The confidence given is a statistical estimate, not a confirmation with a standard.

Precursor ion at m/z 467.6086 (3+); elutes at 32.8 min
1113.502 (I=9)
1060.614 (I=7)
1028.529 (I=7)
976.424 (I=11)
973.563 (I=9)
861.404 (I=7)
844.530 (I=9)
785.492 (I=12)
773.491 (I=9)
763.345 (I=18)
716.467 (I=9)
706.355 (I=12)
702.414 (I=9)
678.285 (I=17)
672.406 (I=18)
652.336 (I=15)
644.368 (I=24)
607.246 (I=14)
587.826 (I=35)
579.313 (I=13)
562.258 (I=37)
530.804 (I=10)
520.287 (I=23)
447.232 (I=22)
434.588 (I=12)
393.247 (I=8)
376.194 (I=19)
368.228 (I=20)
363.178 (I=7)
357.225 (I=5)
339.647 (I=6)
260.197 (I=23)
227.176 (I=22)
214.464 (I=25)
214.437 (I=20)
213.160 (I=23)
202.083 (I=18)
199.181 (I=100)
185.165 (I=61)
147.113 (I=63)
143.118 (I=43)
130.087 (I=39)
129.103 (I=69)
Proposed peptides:
1. LLNSEQKNTLLK	very high, 99%
Molecular formula: C61H109N17O20; Calculated mass: 1399.8035 Da; Precursor mass error: +0.4 ppm; Matched intensity: 45%; Cleavages seen: 8 of 11; Precursor neutral mass: 1399.804 Da
Fragment annotation: 147.11 [y1], 260.20 [y2], 716.47 [y6], 844.53 [y7], 973.56 [y8], 530.80 [y9^2], 587.83 [y10^2], 644.37 [y11^2], 227.18 [b2], 129.10 [y1-18], 130.09 [y1-17], 579.31 [y10-17^2], 199.18 [a2]

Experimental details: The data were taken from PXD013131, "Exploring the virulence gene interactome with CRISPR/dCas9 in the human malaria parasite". The origin of the sample is Plasmodium falciparum 3D7. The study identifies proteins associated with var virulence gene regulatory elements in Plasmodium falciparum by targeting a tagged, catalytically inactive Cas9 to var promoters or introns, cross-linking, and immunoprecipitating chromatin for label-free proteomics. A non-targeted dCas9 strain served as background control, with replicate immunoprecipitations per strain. Formaldehyde cross-linked ring-stage parasites, nuclear chromatin sonicated, anti-HA immunoprecipitation of dCas9-3HA, on-bead trypsin/LysC digestion, C18 StageTip desalting; nanoLC-MS/MS data-dependent label-free on Q Exactive HF-X. Conditions of this sample: strain: 3D7. Digestion enzyme: trypsin. For these measurements the instrument was Q Exactive HF-X and fragmentation was done by HCD.